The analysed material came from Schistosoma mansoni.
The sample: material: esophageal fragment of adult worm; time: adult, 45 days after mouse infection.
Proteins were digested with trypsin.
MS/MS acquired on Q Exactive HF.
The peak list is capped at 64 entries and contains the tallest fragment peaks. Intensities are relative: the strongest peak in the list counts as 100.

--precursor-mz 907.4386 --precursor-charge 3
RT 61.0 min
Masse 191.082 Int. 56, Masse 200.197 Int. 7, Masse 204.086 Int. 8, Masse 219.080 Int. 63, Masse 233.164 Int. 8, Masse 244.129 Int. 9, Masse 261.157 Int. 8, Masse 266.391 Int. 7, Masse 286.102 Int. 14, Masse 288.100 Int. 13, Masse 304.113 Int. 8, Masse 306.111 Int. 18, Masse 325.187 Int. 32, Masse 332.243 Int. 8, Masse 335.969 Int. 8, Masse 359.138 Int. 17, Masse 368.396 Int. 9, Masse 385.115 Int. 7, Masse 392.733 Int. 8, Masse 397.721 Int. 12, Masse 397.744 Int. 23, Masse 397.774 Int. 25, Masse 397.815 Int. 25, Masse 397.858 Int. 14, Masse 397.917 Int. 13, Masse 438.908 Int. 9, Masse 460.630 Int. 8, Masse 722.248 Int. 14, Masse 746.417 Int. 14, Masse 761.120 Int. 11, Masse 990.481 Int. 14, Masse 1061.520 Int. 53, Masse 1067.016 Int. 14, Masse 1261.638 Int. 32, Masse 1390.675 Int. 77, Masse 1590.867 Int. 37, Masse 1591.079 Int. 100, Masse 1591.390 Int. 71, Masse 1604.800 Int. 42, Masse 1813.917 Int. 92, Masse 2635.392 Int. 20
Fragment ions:
m/z 261.157: y_2+ +NK
m/z 746.417: y_6+
m/z 990.481: y_8+ +ED
m/z 1061.520: y_9+ +A
m/z 1261.638: y_11+ +SL
m/z 1390.675: y_12+ +E
m/z 1813.917: y_16+
m/z 219.080: b_2+ +SM
m/z 306.111: b_3+ +S
m/z 244.129: y_2-NH3+
m/z 288.100: b_3-H2O+
m/z 359.138: b_4-H2O+
m/z 191.082: a_2+
m/z 286.102: int(SSE-H2O)
m/z 304.113: int(SSE)
m/z 325.187: int(PIN)
ID: SMSANSSELPINVESLAEDRDLTNK [0.90]
Modified residues: none
Precursor mass error: -1.1 ppm
Cleavages seen: 9 of 24
Order not shown by the fragments: S1-M2, A4-L9, P10-V13, S15-L16, E18-D19, R20-T23, N24-K25